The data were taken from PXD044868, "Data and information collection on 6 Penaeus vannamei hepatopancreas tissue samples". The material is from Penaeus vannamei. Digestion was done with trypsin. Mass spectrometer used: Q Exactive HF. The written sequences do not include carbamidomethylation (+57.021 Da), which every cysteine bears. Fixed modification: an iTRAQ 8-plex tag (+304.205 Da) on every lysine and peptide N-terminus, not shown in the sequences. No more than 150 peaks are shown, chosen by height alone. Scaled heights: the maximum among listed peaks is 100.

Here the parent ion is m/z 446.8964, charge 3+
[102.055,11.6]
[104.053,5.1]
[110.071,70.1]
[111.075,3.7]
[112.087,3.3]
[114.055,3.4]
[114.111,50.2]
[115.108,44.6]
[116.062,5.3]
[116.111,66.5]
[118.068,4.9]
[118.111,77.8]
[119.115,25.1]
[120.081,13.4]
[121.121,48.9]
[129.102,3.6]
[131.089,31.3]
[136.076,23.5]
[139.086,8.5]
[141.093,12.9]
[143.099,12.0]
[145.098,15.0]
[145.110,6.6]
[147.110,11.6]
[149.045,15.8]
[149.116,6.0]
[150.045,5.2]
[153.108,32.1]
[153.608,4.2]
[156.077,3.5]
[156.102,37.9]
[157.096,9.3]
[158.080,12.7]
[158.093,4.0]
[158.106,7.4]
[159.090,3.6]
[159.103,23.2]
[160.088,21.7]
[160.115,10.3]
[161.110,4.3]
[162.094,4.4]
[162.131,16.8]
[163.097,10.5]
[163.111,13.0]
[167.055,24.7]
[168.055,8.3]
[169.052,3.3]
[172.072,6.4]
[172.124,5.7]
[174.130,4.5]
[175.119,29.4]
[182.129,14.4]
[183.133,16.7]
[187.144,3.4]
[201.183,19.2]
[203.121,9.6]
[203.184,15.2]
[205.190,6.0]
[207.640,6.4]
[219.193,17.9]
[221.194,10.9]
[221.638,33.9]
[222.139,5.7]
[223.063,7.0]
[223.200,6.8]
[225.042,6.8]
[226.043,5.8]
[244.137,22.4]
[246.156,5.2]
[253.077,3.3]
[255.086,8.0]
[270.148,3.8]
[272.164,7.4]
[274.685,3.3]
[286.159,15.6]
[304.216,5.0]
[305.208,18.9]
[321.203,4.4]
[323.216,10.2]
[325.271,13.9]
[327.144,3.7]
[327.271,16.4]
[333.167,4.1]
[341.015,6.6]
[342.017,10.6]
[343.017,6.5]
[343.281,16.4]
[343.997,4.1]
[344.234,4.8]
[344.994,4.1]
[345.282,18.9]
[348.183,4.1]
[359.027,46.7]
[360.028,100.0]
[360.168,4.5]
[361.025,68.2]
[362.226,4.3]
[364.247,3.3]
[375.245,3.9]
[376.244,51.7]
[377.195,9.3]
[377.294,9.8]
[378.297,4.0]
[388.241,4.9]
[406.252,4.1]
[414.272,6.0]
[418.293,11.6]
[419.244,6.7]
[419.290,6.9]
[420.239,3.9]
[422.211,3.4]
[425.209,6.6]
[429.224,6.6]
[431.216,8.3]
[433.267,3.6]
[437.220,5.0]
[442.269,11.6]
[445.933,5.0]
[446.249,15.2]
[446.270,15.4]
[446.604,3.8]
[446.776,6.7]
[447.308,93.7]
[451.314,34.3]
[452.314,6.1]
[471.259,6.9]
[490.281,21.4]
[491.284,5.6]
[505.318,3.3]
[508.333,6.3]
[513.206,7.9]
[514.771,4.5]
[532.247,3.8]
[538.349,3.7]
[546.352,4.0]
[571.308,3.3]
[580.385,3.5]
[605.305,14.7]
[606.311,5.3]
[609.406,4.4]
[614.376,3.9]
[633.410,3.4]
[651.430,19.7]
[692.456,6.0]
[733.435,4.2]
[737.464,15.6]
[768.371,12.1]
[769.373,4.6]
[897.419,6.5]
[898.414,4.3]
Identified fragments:
m/z 175.119: y1+
m/z 246.156: y2+
m/z 377.195: y3+
m/z 490.281: y4+
m/z 605.305: y5+
m/z 768.371: y6+
m/z 897.419: y7+
m/z 442.269: b1+
m/z 221.638: b1++
m/z 571.308: b2+
m/z 286.159: b2++
m/z 425.209: b4++
m/z 158.093: y1-NH3+
m/z 360.168: y3-NH3+
m/z 414.272: a1+
m/z 102.055: imm(E)
m/z 104.053: imm(M)
m/z 110.071: imm(H)
m/z 112.087: imm(R-NH3)
m/z 136.076: imm(Y)
m/z 114.111: reporter ion
m/z 115.108: reporter ion
m/z 116.111: reporter ion
m/z 118.111: reporter ion
m/z 119.115: reporter ion
m/z 121.121: reporter ion
m/z 111.075: imm(H) isotope
m/z 222.139: b1++ isotope
m/z 491.284: y4+ isotope
m/z 606.311: y5+ isotope
m/z 769.373: y6+ isotope
Candidate: HEYDIMAR (prob. 99%)
Molecular formula: C51[13C]7H91N16[15N]O17S; Calculated mass: 1337.6705 Da; Intensity explained: 31%; Cleavages seen: 7 of 7